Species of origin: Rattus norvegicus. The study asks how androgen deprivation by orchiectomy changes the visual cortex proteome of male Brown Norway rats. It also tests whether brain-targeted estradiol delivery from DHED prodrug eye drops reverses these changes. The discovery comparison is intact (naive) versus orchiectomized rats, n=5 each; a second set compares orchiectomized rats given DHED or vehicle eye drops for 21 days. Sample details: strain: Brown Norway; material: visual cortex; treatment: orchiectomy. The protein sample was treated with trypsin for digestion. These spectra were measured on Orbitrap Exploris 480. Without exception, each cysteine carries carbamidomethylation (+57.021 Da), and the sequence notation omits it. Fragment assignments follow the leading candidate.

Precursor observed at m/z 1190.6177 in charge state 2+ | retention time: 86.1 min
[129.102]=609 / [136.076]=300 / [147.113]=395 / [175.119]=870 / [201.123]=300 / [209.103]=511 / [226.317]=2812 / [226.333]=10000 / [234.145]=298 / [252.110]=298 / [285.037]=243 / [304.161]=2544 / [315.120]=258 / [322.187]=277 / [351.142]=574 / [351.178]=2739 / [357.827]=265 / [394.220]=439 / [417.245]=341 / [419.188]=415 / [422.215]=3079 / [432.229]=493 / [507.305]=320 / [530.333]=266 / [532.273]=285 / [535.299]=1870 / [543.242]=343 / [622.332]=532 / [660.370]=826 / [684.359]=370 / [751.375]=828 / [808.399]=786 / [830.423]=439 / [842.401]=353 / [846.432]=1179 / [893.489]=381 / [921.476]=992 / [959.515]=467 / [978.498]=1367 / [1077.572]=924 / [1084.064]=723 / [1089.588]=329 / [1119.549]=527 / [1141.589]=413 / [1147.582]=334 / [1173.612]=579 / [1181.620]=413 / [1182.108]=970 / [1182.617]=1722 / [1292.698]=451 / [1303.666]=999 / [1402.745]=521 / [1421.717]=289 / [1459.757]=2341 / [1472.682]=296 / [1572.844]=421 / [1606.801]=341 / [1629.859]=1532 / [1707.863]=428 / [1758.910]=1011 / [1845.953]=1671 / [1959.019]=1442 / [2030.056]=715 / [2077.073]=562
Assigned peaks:
y1 +R: 175.119
y2 +E: 304.161
y3 +D: 419.188
y4 +L: 532.273
y5 +K: 660.370
y7 +GE: 846.432
y8 +I: 959.515
y9 +C: 1119.549
y11 +IA: 1303.666
y12 +V: 1402.745
y13 +G: 1459.757
y14 +L: 1572.844
y15 +G: 1629.859
y16 +E: 1758.910
y17 +S: 1845.953
y18 +L: 1959.019
y19 +A: 2030.056
y20 2+ +H: 1084.064
b3 +VNH: 351.178
b4 +A: 422.215
b5 +L: 535.299
b6 +S: 622.332
b7 +E: 751.375
b8 +G: 808.399
b9 +L: 921.476
b10 +G: 978.498
b11 +V: 1077.572
b14 +IAC: 1421.717
b20: 2077.073
a4: 394.220
a5: 507.305
a9: 893.489
parent-H2O 2+: 1181.620
parent-NH3 2+: 1182.108
int(LS): 201.123
int(HA): 209.103
int(NH): 252.110
int(HAL): 322.187
parent-NH3 2+ 13C: 1182.617
Top hit: VNHALSEGLGVIACIGEKLDER, near certain
Calculated monoisotopic mass: 2379.2216 Da | Intensity explained: 64% | Backbone bonds with an ion: 18 of 21 | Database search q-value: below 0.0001 | Precursor neutral mass: 2379.221 Da